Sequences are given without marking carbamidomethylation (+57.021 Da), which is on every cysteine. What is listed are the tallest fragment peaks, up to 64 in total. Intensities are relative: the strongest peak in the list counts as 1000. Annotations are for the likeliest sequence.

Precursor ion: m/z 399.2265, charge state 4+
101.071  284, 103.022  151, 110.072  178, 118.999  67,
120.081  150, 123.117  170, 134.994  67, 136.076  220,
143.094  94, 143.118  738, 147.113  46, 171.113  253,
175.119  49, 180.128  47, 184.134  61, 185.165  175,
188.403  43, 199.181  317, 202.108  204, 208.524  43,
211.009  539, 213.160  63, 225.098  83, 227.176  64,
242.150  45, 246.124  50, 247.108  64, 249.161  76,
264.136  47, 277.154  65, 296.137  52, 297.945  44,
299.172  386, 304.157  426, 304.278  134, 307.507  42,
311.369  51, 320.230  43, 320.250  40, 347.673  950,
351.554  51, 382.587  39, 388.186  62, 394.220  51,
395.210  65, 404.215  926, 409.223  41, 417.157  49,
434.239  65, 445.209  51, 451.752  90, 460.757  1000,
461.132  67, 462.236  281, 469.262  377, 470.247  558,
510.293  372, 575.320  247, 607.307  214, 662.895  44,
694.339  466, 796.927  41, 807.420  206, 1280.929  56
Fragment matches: 101.071 Imm-Q; 110.072 Imm-H; 136.076 Imm-Y; 143.118 a_2; 171.113 b_2; 175.119 y_1; 185.165 int LV-CO; 199.181 int LL-CO; 213.160 int LV; 225.098 int SH; 227.176 int LL; 242.150 int LQ; 249.161 int YL-CO; 277.154 int YL; 296.137 int SHA; 299.172 b_3; 304.157 y_5++; 307.507 y_8+++; 347.673 y_6++; 395.210 y_7-H2O++; 404.215 y_7++; 409.223 int LSHA; 434.239 a_4; 445.209 b_4-NH3; 451.752 y_8-H2O++; 460.757 y_8++; 462.236 b_4; 470.247 y_4; 510.293 y_9++; 575.320 b_5; 607.307 y_5; 694.339 y_6; 807.420 y_7
Rank 1: GLQYLVLLSHAHSR
Posterior probability: 99%
Modifications: none; Elemental formula: C72H116N22O19; Theoretical neutral mass: 1592.8787 Da; Precursor mass error: -1.1 ppm; Source protein: Zinc finger protein 692 (ZNF692, Q9BU19); Location: 79-92; Observed mass: 1592.877 Da; Order not shown by the fragments: G1-L2, A11-S13

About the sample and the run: Source organism: Homo sapiens. Proteins were subjected to digestion with trypsin. Fragment ions were generated by HCD.